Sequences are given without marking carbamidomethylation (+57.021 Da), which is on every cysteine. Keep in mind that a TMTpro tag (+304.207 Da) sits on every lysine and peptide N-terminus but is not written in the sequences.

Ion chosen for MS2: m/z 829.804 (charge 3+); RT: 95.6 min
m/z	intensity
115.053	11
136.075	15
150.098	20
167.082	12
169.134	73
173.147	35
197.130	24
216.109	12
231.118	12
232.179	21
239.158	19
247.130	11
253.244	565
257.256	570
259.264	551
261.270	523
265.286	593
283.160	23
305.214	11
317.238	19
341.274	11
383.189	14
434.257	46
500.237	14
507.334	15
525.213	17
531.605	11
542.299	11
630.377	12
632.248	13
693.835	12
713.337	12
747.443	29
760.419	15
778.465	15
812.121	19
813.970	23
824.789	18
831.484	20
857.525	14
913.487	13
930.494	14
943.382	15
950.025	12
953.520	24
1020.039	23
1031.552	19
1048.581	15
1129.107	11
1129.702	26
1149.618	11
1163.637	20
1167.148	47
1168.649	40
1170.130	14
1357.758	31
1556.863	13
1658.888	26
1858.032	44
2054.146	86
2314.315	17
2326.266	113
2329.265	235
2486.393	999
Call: EPVETAVVNDDKMK [90%]
Mods: only the fixed ones
Molecular formula: C90[13C]21H186N20[15N]6O34S
Calculated mass: 2486.3872 Da
Matched intensity: 5%
Bond coverage: 4 of 13
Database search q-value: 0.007
Source protein: Anamorsin (Ciapin1, G3HIL4)
Residues: 97-110
Measured neutral mass: 2486.390 Da
Peak assignments: 2054.146 = y13; 434.257 = b1; 1858.032 = y11; 1129.702 = y4; 953.520 = b12++; 913.487 = b6-H2O; 630.377 = b3; 305.214 = cleaved tag

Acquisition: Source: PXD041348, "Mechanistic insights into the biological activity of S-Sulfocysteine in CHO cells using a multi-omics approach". The material is from Cricetulus griseus. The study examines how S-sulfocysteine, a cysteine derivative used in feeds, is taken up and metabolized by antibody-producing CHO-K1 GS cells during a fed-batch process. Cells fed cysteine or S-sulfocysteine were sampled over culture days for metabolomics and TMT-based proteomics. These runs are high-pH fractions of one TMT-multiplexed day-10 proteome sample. Recorded for this sample: run type: fraction series; strain: CHO-K1 GS; material: cells; extract: tryptic peptides, high pH reversed-phase fraction; fraction: fraction 2. Peptides were produced with trypsin as the protease. Spectrometer: timsTOF Pro.